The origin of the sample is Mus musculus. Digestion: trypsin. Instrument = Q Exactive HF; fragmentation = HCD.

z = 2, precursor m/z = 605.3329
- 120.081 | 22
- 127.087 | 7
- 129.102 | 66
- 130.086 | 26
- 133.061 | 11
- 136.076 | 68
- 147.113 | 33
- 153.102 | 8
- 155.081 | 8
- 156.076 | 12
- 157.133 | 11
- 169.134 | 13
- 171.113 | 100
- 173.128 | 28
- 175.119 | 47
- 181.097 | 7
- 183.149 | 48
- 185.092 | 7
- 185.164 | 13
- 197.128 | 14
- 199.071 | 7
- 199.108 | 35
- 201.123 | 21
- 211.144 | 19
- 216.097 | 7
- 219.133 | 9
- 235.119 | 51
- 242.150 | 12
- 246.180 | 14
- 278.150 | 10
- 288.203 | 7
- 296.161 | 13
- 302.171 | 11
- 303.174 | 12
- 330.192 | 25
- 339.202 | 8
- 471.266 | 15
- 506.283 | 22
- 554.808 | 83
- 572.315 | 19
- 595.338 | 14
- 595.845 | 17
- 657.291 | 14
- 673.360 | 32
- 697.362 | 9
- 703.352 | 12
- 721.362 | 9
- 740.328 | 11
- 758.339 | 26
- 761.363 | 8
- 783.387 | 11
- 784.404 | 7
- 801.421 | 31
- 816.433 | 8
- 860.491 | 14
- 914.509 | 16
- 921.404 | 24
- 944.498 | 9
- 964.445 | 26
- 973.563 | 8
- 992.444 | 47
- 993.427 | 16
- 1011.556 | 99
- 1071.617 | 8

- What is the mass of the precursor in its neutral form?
  1208.651 Da [(m/z − 1.00728) × 2].

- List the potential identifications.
  TPPLQTTGPAAR (confidence 99%)

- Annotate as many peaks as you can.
  171.113  a2
1011.556  y10
554.808  y11++
175.119  y1
199.108  b2
673.360  y7
801.421  y8
506.283  y10++
572.315  y6
914.509  y9
471.266  y5
296.161  b3
278.150  b3-H2O
339.202  int PLQ
181.097  b2-H2O

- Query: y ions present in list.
  y1, y5, y6, y7, y8, y9, y10 and y11.

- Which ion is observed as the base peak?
  What appears at m/z 171.113 is a2, namely the first 2 residues (TP), charge 1+, minus CO.

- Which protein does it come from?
  Cubilin (Cubn, Q9JLB4), residues 670 to 681.

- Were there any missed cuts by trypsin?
  It has none.